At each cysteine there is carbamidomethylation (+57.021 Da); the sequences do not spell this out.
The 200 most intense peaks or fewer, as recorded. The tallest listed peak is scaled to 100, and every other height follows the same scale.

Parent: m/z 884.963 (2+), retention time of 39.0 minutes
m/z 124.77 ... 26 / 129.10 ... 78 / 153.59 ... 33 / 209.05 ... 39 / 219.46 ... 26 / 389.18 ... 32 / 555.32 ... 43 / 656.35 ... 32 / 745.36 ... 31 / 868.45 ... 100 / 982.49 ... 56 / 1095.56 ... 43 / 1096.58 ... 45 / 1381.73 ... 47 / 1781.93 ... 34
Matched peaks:
y5 555.32
y8 +PSE 868.45
y9 +N 982.49
b3 +KME 389.18
y1-18 129.10
b6-18 656.35
Candidate peptides:
#1 KMEATLLNPSEHGLTK [90%]
Formula: C76H129N21O25S
Calculated mass: 1767.9189 Da
Organism: Nitrospira moscoviensis
Neutral mass: 1767.911 Da

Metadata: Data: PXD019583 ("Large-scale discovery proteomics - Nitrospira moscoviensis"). The biological material was derived from Nitrospira moscoviensis. Conditions of this sample: run type: fraction series; strain: M-1; genome: NZ_CP011801.1; material: cells; medium: NOB mineral salts medium with nitrite; setting: membrane bioreactor, steady state; extract: soluble protein fraction, high pH reversed-phase fractionated; fraction: high pH fraction 5. Digestion: trypsin. Spectra from Q Exactive.